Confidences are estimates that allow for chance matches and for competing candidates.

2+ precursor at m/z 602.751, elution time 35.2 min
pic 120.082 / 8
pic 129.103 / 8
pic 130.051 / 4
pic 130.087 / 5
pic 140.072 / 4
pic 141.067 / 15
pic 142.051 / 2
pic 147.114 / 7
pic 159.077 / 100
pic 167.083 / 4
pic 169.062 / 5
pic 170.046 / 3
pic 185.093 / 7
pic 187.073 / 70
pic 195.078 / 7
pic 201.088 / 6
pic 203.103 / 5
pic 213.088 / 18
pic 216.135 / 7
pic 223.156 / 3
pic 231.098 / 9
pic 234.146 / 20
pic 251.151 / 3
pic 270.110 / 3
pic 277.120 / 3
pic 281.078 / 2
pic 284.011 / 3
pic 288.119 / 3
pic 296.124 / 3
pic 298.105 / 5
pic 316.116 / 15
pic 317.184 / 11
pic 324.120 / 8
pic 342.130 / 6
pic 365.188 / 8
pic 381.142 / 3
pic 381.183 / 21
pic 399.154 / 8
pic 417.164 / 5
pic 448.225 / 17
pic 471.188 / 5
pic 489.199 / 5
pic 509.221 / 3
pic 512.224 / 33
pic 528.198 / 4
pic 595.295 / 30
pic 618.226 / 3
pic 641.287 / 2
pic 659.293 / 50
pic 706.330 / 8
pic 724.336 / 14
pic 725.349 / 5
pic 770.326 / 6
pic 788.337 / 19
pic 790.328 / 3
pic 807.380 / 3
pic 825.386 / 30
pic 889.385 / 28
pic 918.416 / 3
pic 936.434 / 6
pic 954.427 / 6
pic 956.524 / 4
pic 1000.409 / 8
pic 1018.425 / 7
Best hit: DAETEFMM[Oxidation]SK
Chance of being right: 0.60
Not ruled out: DAETEFM[Oxidation]MSK, probability 0.40
Source protein: C-C motif chemokine 23 (CCL23, P55773); Protein's organism: Homo sapiens; Precursor neutral mass: 1203.487 Da
Assignments (best match):
159.08	a2
187.07	b2
659.29	y5
512.22	y4
595.30	y5-CH4SO
825.39	y7-CH4SO
889.39	y7
381.18	y3
234.15	y2
788.34	y6
213.09	internal ET-H2O
448.23	y4-CH4SO
316.12	b3
724.34	y6-CH4SO
317.18	y3-CH4SO
231.10	internal ET
129.10	y1-H2O
399.15	b4-H2O
120.08	Imm-F
1000.41	y8-H2O
1018.43	y8
147.11	y1
216.14	y2-H2O
770.33	y6-H2O
954.43	y8-CH4SO
201.09	internal AE
203.10	internal ET-CO
169.06	b2-H2O
130.09	y1-NH3
417.16	b4
298.11	b3-H2O
528.20	b5-H2O
277.12	internal EF
288.12	a3
641.29	y5-H2O

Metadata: The sample under study is from Homo sapiens. Digestion enzyme: trypsin. Precursors were fragmented using HCD.